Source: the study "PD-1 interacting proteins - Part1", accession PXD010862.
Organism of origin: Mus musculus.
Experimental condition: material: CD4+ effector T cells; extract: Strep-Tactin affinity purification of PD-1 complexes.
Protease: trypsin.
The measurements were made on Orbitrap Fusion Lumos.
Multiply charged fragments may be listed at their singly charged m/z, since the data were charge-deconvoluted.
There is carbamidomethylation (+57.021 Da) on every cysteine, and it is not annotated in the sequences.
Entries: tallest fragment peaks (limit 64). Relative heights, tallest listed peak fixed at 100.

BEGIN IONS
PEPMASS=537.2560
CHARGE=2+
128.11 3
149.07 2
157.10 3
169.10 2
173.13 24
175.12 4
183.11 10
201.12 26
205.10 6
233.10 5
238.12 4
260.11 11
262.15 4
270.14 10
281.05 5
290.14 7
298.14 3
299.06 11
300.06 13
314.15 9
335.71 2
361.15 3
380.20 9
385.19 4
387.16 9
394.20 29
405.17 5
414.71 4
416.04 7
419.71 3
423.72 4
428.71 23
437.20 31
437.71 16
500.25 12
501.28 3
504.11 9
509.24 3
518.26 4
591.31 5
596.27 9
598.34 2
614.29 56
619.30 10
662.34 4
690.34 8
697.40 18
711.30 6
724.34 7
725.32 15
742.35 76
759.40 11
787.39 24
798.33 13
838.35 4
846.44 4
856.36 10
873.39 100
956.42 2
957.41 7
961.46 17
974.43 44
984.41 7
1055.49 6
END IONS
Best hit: VTMQNLN(-nh3)DR (leaning, 75%)
Neutral mass: 1072.497 Da
Matched peaks: {"175.12": "y1 +R", "290.14": "y2 +D", "387.16": "y3 +N(-nh3)", "500.25": "y4 +L", "614.29": "y5 +N", "742.35": "y6 +Q", "873.39": "y7 +M", "437.20": "y7(2+)", "974.43": "y8 +T", "201.12": "b2 +VT", "724.34": "y6-H2O", "725.32": "y6-NH3", "856.36": "y7-NH3", "956.42": "y8-H2O", "957.41": "y8-NH3", "183.11": "b2-H2O", "314.15": "b3-H2O", "173.13": "a2", "205.10": "TM-CO internal", "233.10": "TM internal", "260.11": "MQ internal", "361.15": "TMQ internal"}